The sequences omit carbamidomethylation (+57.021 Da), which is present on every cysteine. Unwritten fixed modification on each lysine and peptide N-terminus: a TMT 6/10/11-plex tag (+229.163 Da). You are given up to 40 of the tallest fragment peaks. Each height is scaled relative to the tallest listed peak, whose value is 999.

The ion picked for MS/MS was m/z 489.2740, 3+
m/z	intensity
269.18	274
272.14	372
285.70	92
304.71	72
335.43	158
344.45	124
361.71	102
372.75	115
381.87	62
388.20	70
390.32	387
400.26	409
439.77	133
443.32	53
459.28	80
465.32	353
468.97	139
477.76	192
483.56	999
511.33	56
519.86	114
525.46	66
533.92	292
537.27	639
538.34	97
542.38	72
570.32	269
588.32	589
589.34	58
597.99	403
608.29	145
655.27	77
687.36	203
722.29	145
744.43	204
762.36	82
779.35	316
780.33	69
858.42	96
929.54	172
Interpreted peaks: {"272.14": "y2", "400.26": "y3", "537.27": "y4", "269.18": "y4²⁺", "608.29": "y5", "304.71": "y5²⁺", "722.29": "y6", "361.71": "y6²⁺", "779.35": "y7", "390.32": "y7²⁺", "439.77": "y8²⁺", "388.20": "b2", "588.32": "b4", "687.36": "b5", "744.43": "b6", "372.75": "b6²⁺", "858.42": "b7", "929.54": "b8", "465.32": "b8²⁺", "533.92": "b9²⁺", "597.99": "b10²⁺", "762.36": "y7-NH3", "570.32": "b4-H2O", "459.28": "a3", "483.56": "prec-H2O³⁺", "538.34": "y4 13C", "589.34": "b4 13C", "780.33": "y7 13C"}
Matches: {"GTVTVGNAHQPR": 0.99}
PTMs: only the fixed ones
Error: +0.1 ppm
Intensity explained: 86%
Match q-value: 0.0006
Protein's organism: Mus musculus

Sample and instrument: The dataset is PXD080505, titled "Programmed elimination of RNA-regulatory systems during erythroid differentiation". Species in the dataset: Homo sapiens and Mus musculus. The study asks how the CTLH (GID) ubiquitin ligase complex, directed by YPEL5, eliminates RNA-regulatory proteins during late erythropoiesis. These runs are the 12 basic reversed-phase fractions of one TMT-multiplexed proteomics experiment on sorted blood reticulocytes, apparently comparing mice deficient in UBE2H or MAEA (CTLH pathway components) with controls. Sample details: material: sorted blood reticulocytes; method: TMT multiplexed, SPS-MS3 with FAIMS; fraction: BPRP fraction 12. The peptides come from proteins digested with trypsin. Precursors were fragmented using CID. Fragment m/z values are accurate only to about 0.5.